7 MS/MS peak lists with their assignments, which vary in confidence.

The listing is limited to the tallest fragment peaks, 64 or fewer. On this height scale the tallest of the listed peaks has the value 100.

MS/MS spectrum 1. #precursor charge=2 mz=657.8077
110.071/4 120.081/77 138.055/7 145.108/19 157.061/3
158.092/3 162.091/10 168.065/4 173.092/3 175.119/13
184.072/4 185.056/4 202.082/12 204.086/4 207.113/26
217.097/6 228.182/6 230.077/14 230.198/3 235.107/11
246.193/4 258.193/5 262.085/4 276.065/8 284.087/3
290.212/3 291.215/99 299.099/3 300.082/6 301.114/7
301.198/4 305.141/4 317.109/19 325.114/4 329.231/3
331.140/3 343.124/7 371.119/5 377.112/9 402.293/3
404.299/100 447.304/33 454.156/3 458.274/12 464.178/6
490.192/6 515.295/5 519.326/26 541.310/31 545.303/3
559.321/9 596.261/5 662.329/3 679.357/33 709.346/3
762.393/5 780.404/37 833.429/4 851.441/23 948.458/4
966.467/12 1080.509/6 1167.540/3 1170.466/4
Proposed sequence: FSNDATC[+57.0215]DIK[+144.1021], probability 99%
Chemical formula: C52[13C]3H87N14[15N]O20S
Calculated mass: 1313.6044 Da
Error: -2.7 ppm
Matched intensity: 72%
Observed mass: 1313.601 Da
Labelled peaks:
110.071/4[unassigned] 120.081/77[F immonium] 138.055/7[unassigned] 145.108/19[cleaved tag] 157.061/3[unassigned]
158.092/3[unassigned] 162.091/10[unassigned] 168.065/4[unassigned] 173.092/3[internal AT] 175.119/13[unassigned]
184.072/4[internal SN-H2O] 185.056/4[unassigned] 202.082/12[internal SN] 204.086/4[unassigned] 207.113/26[a2]
217.097/6[b2-H2O] 228.182/6[unassigned] 230.077/14[internal ND] 230.198/3[unassigned] 235.107/11[b2]
246.193/4[unassigned] 258.193/5[unassigned] 262.085/4[internal TC[+57.0215]] 276.065/8[internal C[+57.0215]D] 284.087/3[unassigned]
290.212/3[unassigned] 291.215/99[y1] 299.099/3[internal SND-H2O] 300.082/6[unassigned] 301.114/7[internal NDA]
301.198/4[unassigned] 305.141/4[unassigned] 317.109/19[internal SND] 325.114/4[unassigned] 329.231/3[unassigned]
331.140/3[b3-H2O] 343.124/7[unassigned] 371.119/5[unassigned] 377.112/9[internal TC[+57.0215]D] 402.293/3[unassigned]
404.299/100[y2] 447.304/33[unassigned] 454.156/3[unassigned] 458.274/12[unassigned] 464.178/6[b4]
490.192/6[unassigned] 515.295/5[unassigned] 519.326/26[y3] 541.310/31[unassigned] 545.303/3[unassigned]
559.321/9[unassigned] 596.261/5[unassigned] 662.329/3[y4-NH3] 679.357/33[y4] 709.346/3[unassigned]
762.393/5[y5-H2O] 780.404/37[y5] 833.429/4[y6-H2O] 851.441/23[y6] 948.458/4[y7-H2O]
966.467/12[y7] 1080.509/6[y8] 1167.540/3[y9] 1170.466/4[unassigned]

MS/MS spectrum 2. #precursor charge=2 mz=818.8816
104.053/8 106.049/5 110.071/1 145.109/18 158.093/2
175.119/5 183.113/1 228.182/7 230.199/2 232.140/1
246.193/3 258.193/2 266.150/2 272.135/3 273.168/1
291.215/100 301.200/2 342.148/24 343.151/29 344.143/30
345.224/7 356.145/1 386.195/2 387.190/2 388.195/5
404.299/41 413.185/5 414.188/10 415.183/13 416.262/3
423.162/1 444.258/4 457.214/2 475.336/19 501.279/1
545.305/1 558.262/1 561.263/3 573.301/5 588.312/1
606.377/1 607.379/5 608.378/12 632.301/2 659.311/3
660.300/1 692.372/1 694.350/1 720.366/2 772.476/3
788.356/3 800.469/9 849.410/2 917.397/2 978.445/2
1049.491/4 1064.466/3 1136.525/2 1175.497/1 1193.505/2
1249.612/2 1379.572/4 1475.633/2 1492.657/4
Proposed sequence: [+144.1021]-LGEEFEETTAD[-18.0106]NR, probability 35%
Observed mass: 1635.749 Da
Labelled peaks:
104.053/8[unassigned] 106.049/5[unassigned] 110.071/1[unassigned] 145.109/18[cleaved tag] 158.093/2[y1-NH3]
175.119/5[y1] 183.113/1[unassigned] 228.182/7[unassigned] 230.199/2[a1] 232.140/1[unassigned]
246.193/3[unassigned] 258.193/2[b1] 266.150/2[unassigned] 272.135/3[y2-NH3] 273.168/1[unassigned]
291.215/100[unassigned] 301.200/2[unassigned] 342.148/24[unassigned] 343.151/29[unassigned] 344.143/30[unassigned]
345.224/7[unassigned] 356.145/1[unassigned] 386.195/2[unassigned] 387.190/2[unassigned] 388.195/5[unassigned]
404.299/41[unassigned] 413.185/5[unassigned] 414.188/10[unassigned] 415.183/13[unassigned] 416.262/3[a3]
423.162/1[unassigned] 444.258/4[b3] 457.214/2[y4] 475.336/19[unassigned] 501.279/1[unassigned]
545.305/1[a4] 558.262/1[y5] 561.263/3[unassigned] 573.301/5[b4] 588.312/1[unassigned]
606.377/1[unassigned] 607.379/5[unassigned] 608.378/12[unassigned] 632.301/2[unassigned] 659.311/3[y6]
660.300/1[unassigned] 692.372/1[a5] 694.350/1[unassigned] 720.366/2[b5] 772.476/3[unassigned]
788.356/3[y7] 800.469/9[unassigned] 849.410/2[b6] 917.397/2[y8] 978.445/2[b7]
1049.491/4[unassigned] 1064.466/3[y9] 1136.525/2[unassigned] 1175.497/1[y10-H2O] 1193.505/2[y10]
1249.612/2[unassigned] 1379.572/4[y12] 1475.633/2[unassigned] 1492.657/4[unassigned]

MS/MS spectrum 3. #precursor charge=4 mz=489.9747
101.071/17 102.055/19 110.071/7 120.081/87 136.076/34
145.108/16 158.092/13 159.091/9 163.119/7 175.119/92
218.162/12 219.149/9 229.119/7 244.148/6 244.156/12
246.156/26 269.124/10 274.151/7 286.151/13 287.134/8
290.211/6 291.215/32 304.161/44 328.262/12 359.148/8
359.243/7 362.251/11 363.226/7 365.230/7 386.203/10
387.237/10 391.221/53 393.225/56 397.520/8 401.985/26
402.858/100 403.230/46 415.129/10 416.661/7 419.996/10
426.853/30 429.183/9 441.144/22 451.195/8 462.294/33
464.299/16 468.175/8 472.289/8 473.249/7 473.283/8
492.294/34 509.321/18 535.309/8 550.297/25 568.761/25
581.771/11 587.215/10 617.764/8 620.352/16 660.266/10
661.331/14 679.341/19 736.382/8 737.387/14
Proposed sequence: [+144.1021]-TFVQENVYDEFVER with a calcium ion in place of two protons (+37.947 Da) (unlocalised), probability 90%
Observed mass: 1955.870 Da
Labelled peaks:
101.071/17[Q immonium] 102.055/19[E immonium] 110.071/7[unassigned] 120.081/87[F immonium] 136.076/34[Y immonium]
145.108/16[cleaved tag] 158.092/13[y1-NH3] 159.091/9[unassigned] 163.119/7[unassigned] 175.119/92[y1]
218.162/12[a1] 219.149/9[unassigned] 229.119/7[internal VE] 244.148/6[unassigned] 244.156/12[unassigned]
246.156/26[b1] 269.124/10[unassigned] 274.151/7[unassigned] 286.151/13[y2-H2O] 287.134/8[y2-NH3]
290.211/6[unassigned] 291.215/32[unassigned] 304.161/44[y2] 328.262/12[unassigned] 359.148/8[unassigned]
359.243/7[unassigned] 362.251/11[unassigned] 363.226/7[unassigned] 365.230/7[a2] 386.203/10[y3-NH3]
387.237/10[unassigned] 391.221/53[unassigned] 393.225/56[b2] 397.520/8[unassigned] 401.985/26[unassigned]
402.858/100[unassigned] 403.230/46[y3] 415.129/10[unassigned] 416.661/7[y6^2] 419.996/10[unassigned]
426.853/30[unassigned] 429.183/9[unassigned] 441.144/22[unassigned] 451.195/8[unassigned] 462.294/33[unassigned]
464.299/16[a3] 468.175/8[unassigned] 472.289/8[unassigned] 473.249/7[unassigned] 473.283/8[unassigned]
492.294/34[b3] 509.321/18[unassigned] 535.309/8[unassigned] 550.297/25[y4] 568.761/25[unassigned]
581.771/11[unassigned] 587.215/10[unassigned] 617.764/8[unassigned] 620.352/16[b4] 660.266/10[y10-H2O^2]
661.331/14[y5-H2O] 679.341/19[y5] 736.382/8[unassigned] 737.387/14[unassigned]

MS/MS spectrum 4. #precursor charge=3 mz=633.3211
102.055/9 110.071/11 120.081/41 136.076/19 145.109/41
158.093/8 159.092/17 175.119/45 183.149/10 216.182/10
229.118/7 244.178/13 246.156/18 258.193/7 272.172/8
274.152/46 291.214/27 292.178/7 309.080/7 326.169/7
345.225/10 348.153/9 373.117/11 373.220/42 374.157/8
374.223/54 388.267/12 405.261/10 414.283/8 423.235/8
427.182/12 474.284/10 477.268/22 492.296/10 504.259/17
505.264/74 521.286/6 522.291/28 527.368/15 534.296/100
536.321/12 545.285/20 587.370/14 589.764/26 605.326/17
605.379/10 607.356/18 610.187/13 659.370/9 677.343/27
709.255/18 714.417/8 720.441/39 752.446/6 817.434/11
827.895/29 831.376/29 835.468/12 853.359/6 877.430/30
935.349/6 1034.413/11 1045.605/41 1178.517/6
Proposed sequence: [+144.1021]-VWDNGDPLDIALFTR and a sodium ion in place of a proton (+21.982 Da), position not fixed by the fragments, probability 90%
Observed mass: 1896.941 Da
Labelled peaks:
102.055/9[unassigned] 110.071/11[unassigned] 120.081/41[F immonium] 136.076/19[unassigned] 145.109/41[cleaved tag]
158.093/8[y1-NH3] 159.092/17[W immonium] 175.119/45[y1] 183.149/10[unassigned] 216.182/10[a1]
229.118/7[unassigned] 244.178/13[b1] 246.156/18[unassigned] 258.193/7[unassigned] 272.172/8[unassigned]
274.152/46[unassigned] 291.214/27[unassigned] 292.178/7[unassigned] 309.080/7[internal NGD[+21.9819]] 326.169/7[internal PLD]
345.225/10[unassigned] 348.153/9[internal D[+21.9819]PL] 373.117/11[unassigned] 373.220/42[unassigned] 374.157/8[unassigned]
374.223/54[unassigned] 388.267/12[unassigned] 405.261/10[unassigned] 414.283/8[unassigned] 423.235/8[y3]
427.182/12[unassigned] 474.284/10[unassigned] 477.268/22[unassigned] 492.296/10[unassigned] 504.259/17[unassigned]
505.264/74[unassigned] 521.286/6[unassigned] 522.291/28[unassigned] 527.368/15[unassigned] 534.296/100[unassigned]
536.321/12[y4] 545.285/20[b3] 587.370/14[unassigned] 589.764/26[unassigned] 605.326/17[unassigned]
605.379/10[unassigned] 607.356/18[y5] 610.187/13[unassigned] 659.370/9[unassigned] 677.343/27[y12^2]
709.255/18[unassigned] 714.417/8[unassigned] 720.441/39[y6] 752.446/6[unassigned] 817.434/11[unassigned]
827.895/29[y14^2] 831.376/29[unassigned] 835.468/12[y7] 853.359/6[b6] 877.430/30[unassigned]
935.349/6[unassigned] 1034.413/11[unassigned] 1045.605/41[y9] 1178.517/6[b9]

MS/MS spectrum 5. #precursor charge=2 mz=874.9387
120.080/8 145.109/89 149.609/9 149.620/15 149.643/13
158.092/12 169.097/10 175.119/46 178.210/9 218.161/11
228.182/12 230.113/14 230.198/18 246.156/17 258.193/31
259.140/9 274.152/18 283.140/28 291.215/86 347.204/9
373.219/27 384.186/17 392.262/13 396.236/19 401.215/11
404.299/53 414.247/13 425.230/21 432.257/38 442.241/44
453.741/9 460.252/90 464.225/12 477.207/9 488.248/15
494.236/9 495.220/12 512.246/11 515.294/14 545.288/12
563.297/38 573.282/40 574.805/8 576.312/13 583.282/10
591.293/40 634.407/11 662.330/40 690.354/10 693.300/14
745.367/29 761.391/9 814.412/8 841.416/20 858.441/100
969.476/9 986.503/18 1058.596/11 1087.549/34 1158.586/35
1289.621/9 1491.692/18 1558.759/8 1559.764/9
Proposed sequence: [+144.1021]-IS[+27.9949]SMATQPANTQATR, probability 85%
Chemical formula: C68[13C]3H121N22[15N]O26S
Calculated mass: 1747.8645 Da
Error: -0.9 ppm
Matched intensity: 66%
Observed mass: 1747.863 Da
Labelled peaks:
120.080/8[unassigned] 145.109/89[cleaved tag] 149.609/9[unassigned] 149.620/15[unassigned] 149.643/13[unassigned]
158.092/12[y1-NH3] 169.097/10[internal PA] 175.119/46[y1] 178.210/9[unassigned] 218.161/11[unassigned]
228.182/12[unassigned] 230.113/14[internal TQ] 230.198/18[a1] 246.156/17[unassigned] 258.193/31[b1]
259.140/9[y2-NH3] 274.152/18[unassigned] 283.140/28[internal PAN] 291.215/86[unassigned] 347.204/9[y3]
373.219/27[b2] 384.186/17[internal PANT] 392.262/13[unassigned] 396.236/19[unassigned] 401.215/11[unassigned]
404.299/53[unassigned] 414.247/13[unassigned] 425.230/21[unassigned] 432.257/38[a3] 442.241/44[b3-H2O]
453.741/9[unassigned] 460.252/90[b3] 464.225/12[unassigned] 477.207/9[unassigned] 488.248/15[unassigned]
494.236/9[unassigned] 495.220/12[unassigned] 512.246/11[internal PANTQ] 515.294/14[unassigned] 545.288/12[unassigned]
563.297/38[a4] 573.282/40[b4-H2O] 574.805/8[unassigned] 576.312/13[y5] 583.282/10[internal PANTQA]
591.293/40[b4] 634.407/11[unassigned] 662.330/40[b5] 690.354/10[y6] 693.300/14[unassigned]
745.367/29[b6-H2O] 761.391/9[y7] 814.412/8[unassigned] 841.416/20[y8-NH3] 858.441/100[y8]
969.476/9[y9-NH3] 986.503/18[y9] 1058.596/11[unassigned] 1087.549/34[y10] 1158.586/35[y11]
1289.621/9[y12] 1491.692/18[y14] 1558.759/8[unassigned] 1559.764/9[unassigned]

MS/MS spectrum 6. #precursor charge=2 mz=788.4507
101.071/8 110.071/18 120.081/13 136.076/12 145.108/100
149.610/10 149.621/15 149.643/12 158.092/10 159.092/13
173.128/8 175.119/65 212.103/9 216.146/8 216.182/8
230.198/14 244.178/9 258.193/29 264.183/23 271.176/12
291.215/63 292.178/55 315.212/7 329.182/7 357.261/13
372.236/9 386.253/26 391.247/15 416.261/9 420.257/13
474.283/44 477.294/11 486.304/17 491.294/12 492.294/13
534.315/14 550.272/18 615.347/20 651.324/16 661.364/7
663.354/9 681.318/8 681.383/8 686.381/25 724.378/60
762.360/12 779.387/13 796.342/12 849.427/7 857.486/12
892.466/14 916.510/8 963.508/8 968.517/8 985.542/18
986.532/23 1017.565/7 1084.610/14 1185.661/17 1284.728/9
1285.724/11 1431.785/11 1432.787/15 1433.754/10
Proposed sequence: [+144.1021]-FVTVQT[-18.0106]ISGTGALR, probability 80%
Observed mass: 1574.887 Da
Labelled peaks:
101.071/8[Q immonium] 110.071/18[unassigned] 120.081/13[F immonium] 136.076/12[unassigned] 145.108/100[cleaved tag]
149.610/10[unassigned] 149.621/15[unassigned] 149.643/12[unassigned] 158.092/10[y1-NH3] 159.092/13[unassigned]
173.128/8[unassigned] 175.119/65[y1] 212.103/9[unassigned] 216.146/8[unassigned] 216.182/8[unassigned]
230.198/14[unassigned] 244.178/9[unassigned] 258.193/29[unassigned] 264.183/23[a1] 271.176/12[y2-NH3]
291.215/63[unassigned] 292.178/55[b1] 315.212/7[unassigned] 329.182/7[internal TVQ] 357.261/13[unassigned]
372.236/9[unassigned] 386.253/26[unassigned] 391.247/15[b2] 416.261/9[y4] 420.257/13[unassigned]
474.283/44[b3-H2O] 477.294/11[unassigned] 486.304/17[unassigned] 491.294/12[unassigned] 492.294/13[b3]
534.315/14[unassigned] 550.272/18[unassigned] 615.347/20[unassigned] 651.324/16[unassigned] 661.364/7[y7]
663.354/9[unassigned] 681.318/8[unassigned] 681.383/8[unassigned] 686.381/25[unassigned] 724.378/60[unassigned]
762.360/12[unassigned] 779.387/13[unassigned] 796.342/12[unassigned] 849.427/7[unassigned] 857.486/12[y9]
892.466/14[unassigned] 916.510/8[unassigned] 963.508/8[unassigned] 968.517/8[y10-NH3] 985.542/18[y10]
986.532/23[unassigned] 1017.565/7[unassigned] 1084.610/14[y11] 1185.661/17[y12] 1284.728/9[y13]
1285.724/11[y13 13C] 1431.785/11[unassigned] 1432.787/15[unassigned] 1433.754/10[unassigned]

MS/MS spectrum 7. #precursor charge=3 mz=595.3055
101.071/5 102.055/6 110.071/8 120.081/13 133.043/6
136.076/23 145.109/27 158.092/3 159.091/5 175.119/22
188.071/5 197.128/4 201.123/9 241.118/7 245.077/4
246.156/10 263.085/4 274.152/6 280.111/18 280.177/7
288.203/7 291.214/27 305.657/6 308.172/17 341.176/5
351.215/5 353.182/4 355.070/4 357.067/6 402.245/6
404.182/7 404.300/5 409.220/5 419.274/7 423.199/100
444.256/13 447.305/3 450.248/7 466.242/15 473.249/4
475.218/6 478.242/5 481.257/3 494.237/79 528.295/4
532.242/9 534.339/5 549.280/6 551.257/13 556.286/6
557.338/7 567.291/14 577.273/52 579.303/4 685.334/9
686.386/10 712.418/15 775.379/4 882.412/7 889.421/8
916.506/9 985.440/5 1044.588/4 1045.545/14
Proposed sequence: [+144.1021]-TYFEQN[+0.9840]GLELPTAR, probability 75%
Observed mass: 1782.895 Da
Labelled peaks:
101.071/5[Q immonium] 102.055/6[E immonium] 110.071/8[unassigned] 120.081/13[F immonium] 133.043/6[unassigned]
136.076/23[Y immonium] 145.109/27[cleaved tag] 158.092/3[y1-NH3] 159.091/5[unassigned] 175.119/22[y1]
188.071/5[unassigned] 197.128/4[unassigned] 201.123/9[unassigned] 241.118/7[unassigned] 245.077/4[unassigned]
246.156/10[b1] 263.085/4[unassigned] 274.152/6[unassigned] 280.111/18[unassigned] 280.177/7[unassigned]
288.203/7[unassigned] 291.214/27[unassigned] 305.657/6[unassigned] 308.172/17[unassigned] 341.176/5[unassigned]
351.215/5[unassigned] 353.182/4[unassigned] 355.070/4[unassigned] 357.067/6[unassigned] 402.245/6[unassigned]
404.182/7[unassigned] 404.300/5[unassigned] 409.220/5[b2] 419.274/7[unassigned] 423.199/100[unassigned]
444.256/13[y4] 447.305/3[unassigned] 450.248/7[unassigned] 466.242/15[unassigned] 473.249/4[unassigned]
475.218/6[unassigned] 478.242/5[unassigned] 481.257/3[unassigned] 494.237/79[unassigned] 528.295/4[a3]
532.242/9[unassigned] 534.339/5[unassigned] 549.280/6[unassigned] 551.257/13[unassigned] 556.286/6[b3]
557.338/7[y5] 567.291/14[unassigned] 577.273/52[unassigned] 579.303/4[unassigned] 685.334/9[b4]
686.386/10[y6] 712.418/15[unassigned] 775.379/4[unassigned] 882.412/7[unassigned] 889.421/8[unassigned]
916.506/9[unassigned] 985.440/5[b7] 1044.588/4[unassigned] 1045.545/14[unassigned]

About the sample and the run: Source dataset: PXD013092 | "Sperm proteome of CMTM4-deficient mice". The sample is from Mus musculus. Experimental condition: material: sperm; itraq mix: Cmtm4 knockout and wild type. Proteins were proteolysed with trypsin. The peptides were measured on Q Exactive.